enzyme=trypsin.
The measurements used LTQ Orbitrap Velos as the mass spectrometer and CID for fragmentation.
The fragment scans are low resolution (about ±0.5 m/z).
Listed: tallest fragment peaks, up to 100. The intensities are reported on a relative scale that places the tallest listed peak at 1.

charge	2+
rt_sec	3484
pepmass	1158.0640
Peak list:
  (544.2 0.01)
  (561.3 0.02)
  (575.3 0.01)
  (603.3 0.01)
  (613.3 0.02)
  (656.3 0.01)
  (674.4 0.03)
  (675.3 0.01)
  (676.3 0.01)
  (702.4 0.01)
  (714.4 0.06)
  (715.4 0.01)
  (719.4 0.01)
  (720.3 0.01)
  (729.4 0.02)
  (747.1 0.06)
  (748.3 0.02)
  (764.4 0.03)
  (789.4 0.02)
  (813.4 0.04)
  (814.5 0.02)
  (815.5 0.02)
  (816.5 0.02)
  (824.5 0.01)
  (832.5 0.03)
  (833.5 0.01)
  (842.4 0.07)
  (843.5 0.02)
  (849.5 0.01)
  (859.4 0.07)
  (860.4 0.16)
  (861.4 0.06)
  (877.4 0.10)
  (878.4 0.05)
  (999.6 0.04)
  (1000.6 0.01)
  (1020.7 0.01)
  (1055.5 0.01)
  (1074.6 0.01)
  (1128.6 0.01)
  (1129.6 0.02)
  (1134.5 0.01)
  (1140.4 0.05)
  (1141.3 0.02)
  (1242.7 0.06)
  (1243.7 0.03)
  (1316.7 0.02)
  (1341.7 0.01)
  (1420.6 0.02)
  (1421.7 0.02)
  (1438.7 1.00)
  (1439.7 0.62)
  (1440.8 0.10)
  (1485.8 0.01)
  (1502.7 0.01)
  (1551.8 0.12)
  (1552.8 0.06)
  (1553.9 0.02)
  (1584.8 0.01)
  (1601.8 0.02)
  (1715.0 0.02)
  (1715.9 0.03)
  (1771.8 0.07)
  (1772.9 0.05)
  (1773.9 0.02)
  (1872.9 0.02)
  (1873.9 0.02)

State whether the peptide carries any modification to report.
Negative.

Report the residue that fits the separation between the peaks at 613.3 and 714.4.
The separation is 101.1, consistent with threonine (T) at residue mass 101.0.

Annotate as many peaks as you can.
613.3 -> y5, 714.4 -> y6 +T, 813.4 -> y7 +V, 999.6 -> y9 +SV, 1242.7 -> y11 +NE, 1438.7 -> y13 +PV, 1551.8 -> y14 +I, 764.4 -> b7, 877.4 -> b8 +I, 1316.7 -> b12, 1502.7 -> b14 +SV, 1601.8 -> b15 +V, 1421.7 -> y13-NH3, 859.4 -> b8-H2O, 860.4 -> b8-NH3, 715.4 -> y6 isotope, 814.5 -> y7 isotope, 861.4 -> b8-NH3 isotope, 878.4 -> b8 isotope, 1000.6 -> y9 isotope, 1243.7 -> y11 isotope, 1439.7 -> y13 isotope, 1552.8 -> y14 isotope

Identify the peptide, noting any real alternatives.
WANATGYIPVNESVVTSSEYK [0.99]

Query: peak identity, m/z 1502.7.
The annotation at m/z 1502.7 is b14, which stands for the first 14 residues (WANATGYIPVNESV), charge 1+.

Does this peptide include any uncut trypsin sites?
No site was missed.

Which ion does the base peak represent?
The ion y13 accounts for m/z 1438.7: the last 13 residues (PVNESVVTSSEYK), charge 1+.